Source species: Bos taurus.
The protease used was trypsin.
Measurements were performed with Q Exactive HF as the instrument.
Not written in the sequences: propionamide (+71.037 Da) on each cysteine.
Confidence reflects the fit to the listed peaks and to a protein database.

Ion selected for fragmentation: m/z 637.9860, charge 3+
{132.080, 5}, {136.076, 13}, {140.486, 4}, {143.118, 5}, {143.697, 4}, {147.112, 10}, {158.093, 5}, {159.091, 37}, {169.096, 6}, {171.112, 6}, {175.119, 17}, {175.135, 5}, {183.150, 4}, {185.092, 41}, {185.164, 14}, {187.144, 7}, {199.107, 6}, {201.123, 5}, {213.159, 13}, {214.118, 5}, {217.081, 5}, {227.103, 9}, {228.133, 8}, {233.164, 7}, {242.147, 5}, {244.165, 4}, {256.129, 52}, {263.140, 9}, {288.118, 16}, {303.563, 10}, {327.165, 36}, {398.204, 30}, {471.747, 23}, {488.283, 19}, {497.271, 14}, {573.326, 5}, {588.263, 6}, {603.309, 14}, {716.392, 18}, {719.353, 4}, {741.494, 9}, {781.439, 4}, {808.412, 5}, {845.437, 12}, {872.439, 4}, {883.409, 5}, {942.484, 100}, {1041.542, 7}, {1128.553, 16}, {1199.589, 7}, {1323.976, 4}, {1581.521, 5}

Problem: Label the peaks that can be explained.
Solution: {"y1": 175.119, "y4": 488.283, "y5": 603.309, "y6": 716.392, "y7": 845.437, "y8": 942.484, "y8^2+": 471.747, "b2": 185.092, "b3": 256.129, "b4": 327.165, "b5": 398.204, "b6": 497.271, "y1-NH3": 158.093, "a3": 228.133, "internal-AV-CO": 143.118, "internal-AV": 171.112, "internal-PE-CO": 199.107, "internal-AAA": 214.118, "internal-SE": 217.081, "internal-PE": 227.103, "internal-AAV": 242.147, "internal-SEA": 288.118, "imm(W)": 159.091}

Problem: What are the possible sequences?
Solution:
- [+42.0106]-AAAAAVSEAWPELDLAER (confidence 99%)